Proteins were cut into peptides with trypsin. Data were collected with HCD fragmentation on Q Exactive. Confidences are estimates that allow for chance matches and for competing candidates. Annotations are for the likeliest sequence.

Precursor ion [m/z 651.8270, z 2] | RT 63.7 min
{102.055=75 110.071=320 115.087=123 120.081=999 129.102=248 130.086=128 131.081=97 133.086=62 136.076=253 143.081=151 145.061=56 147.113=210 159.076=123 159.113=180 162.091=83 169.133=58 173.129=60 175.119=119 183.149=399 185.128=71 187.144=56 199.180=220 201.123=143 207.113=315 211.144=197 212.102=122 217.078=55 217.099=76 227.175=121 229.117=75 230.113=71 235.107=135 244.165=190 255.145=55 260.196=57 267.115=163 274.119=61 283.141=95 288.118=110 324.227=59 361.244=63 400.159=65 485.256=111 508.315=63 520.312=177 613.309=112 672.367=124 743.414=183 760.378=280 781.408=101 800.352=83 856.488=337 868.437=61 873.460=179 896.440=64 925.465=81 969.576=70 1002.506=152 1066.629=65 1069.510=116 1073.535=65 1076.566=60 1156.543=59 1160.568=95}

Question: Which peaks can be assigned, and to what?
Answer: 175.119 y(1), 613.309 y(4), 760.378 y(5), 873.460 y(6), 1002.506 y(7), 1073.535 y(8), 1160.568 y(9), 143.081 b(2), 230.113 b(3), 212.102 b(3)-H2O, 283.141 b(4)-H2O, 115.087 a(2), 288.118 internal SAE, 102.055 E immonium, 120.081 F immonium, 136.076 Y immonium

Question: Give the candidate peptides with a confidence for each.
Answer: AASAEIFQFYR (confident)

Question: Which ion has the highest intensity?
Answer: The peak at m/z 120.081 comes from F immonium, that is, the immonium ion of phenylalanine.

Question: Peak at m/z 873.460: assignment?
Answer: The ion y(6) accounts for m/z 873.460: the last 6 residues (IFQFYR), charge 1+.

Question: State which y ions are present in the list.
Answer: y1, y4, y5, y6, y7, y8 and y9.